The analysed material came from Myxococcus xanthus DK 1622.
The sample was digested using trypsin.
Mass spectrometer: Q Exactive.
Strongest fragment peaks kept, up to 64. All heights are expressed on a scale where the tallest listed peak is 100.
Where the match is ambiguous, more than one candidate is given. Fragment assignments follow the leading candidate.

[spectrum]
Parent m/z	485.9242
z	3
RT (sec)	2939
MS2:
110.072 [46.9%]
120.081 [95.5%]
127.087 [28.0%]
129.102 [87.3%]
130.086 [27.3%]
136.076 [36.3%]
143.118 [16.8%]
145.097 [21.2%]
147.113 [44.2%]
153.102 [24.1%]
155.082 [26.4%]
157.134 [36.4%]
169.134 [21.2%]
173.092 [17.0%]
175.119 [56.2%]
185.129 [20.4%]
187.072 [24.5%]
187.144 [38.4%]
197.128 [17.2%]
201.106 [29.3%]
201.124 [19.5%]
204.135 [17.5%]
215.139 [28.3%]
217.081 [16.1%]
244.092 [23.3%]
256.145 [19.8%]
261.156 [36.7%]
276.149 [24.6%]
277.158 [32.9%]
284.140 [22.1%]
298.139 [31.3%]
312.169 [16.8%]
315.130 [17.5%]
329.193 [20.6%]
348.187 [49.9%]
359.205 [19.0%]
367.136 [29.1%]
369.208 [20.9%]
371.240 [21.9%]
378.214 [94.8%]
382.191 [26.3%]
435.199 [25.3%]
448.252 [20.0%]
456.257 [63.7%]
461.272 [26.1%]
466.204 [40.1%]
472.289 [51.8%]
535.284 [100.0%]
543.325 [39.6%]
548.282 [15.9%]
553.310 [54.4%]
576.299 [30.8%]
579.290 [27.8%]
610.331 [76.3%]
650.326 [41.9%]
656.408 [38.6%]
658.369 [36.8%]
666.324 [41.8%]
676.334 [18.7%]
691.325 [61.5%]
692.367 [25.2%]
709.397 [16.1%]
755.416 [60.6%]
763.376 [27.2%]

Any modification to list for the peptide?
No reportable modification.

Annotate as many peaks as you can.
ion	m/z
y1 +R	175.12
y3 +PS	359.21
y4 +P	456.26
y5 +P	553.31
y5^2+	277.16
y6 +G	610.33
y7 +V	709.40
b2 +TA	173.09
y7-NH3	692.37
b2-H2O	155.08
a2	145.10
int. ADQ	315.13
imm. F	120.08

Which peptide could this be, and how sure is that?
TADQAIFVGPPPSR (99%)

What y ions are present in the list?
y1, y3, y4, y5, y6 and y7.